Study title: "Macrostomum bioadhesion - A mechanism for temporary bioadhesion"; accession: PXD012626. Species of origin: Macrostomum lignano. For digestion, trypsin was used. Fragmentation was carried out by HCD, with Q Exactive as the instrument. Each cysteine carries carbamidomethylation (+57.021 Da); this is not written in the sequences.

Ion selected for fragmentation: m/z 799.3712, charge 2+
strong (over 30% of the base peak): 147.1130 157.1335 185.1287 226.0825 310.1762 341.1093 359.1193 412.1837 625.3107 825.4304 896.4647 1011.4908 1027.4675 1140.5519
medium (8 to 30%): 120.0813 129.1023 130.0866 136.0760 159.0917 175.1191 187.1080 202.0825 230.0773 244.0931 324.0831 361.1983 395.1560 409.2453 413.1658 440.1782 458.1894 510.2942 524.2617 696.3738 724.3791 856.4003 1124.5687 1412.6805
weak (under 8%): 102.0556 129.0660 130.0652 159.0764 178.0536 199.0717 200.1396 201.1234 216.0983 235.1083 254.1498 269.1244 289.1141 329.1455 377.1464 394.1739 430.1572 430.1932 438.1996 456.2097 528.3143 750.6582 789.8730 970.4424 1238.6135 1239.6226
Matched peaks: 147.1130 (y1) | 310.1762 (y2) | 409.2453 (y3) | 510.2942 (y4) | 696.3738 (y5) | 856.4003 (y6) | 970.4424 (y7) | 1027.4675 (y8) | 1140.5519 (y9) | 1239.6226 (y10) | 244.0931 (b2) | 359.1193 (b3) | 458.1894 (b4) | 129.1023 (y1-H2O) | 130.0866 (y1-NH3) | 226.0825 (b2-H2O) | 341.1093 (b3-H2O) | 440.1782 (b4-H2O) | 102.0556 (a1) | 216.0983 (a2) | 430.1932 (a4) | 201.1234 (int. TV) | 202.0825 (int. ND-CO) | 230.0773 (int. ND) | 329.1455 (int. NDV) | 136.0760 (immonium Y) | 159.0917 (immonium W)
Best match: ENDVLGNCWTVYK (confidence 0.99)
Mods: only the fixed ones
Formula: C70H104N18O23S
Error: +2.3 ppm
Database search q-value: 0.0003